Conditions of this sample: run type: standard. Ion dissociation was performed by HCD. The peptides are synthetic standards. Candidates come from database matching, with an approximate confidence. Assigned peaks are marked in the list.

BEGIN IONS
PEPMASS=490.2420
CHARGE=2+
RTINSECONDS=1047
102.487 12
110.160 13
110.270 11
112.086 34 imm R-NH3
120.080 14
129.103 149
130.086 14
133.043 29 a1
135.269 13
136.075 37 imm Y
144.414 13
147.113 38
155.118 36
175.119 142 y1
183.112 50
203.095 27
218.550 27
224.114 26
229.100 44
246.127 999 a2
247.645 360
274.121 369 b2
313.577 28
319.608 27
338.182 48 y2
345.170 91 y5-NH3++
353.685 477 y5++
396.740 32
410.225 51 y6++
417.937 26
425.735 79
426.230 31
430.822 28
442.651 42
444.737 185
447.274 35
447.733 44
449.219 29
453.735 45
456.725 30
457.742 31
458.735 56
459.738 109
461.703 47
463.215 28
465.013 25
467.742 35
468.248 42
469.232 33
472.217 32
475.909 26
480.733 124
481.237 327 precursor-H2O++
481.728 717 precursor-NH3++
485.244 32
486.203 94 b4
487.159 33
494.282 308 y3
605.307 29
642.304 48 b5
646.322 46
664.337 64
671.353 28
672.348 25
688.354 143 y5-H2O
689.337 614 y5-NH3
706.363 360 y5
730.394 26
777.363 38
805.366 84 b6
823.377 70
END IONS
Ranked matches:
1. C(cam)IPDRYR, fairly confident, 90%
Modified residues: carbamidomethylation on C1; Monoisotopic mass: 978.4705 Da; Mass error: -1.1 ppm; Intensity explained: 67%; Cleavages seen: 5 of 6; Residues the ladder does not order: P3-D4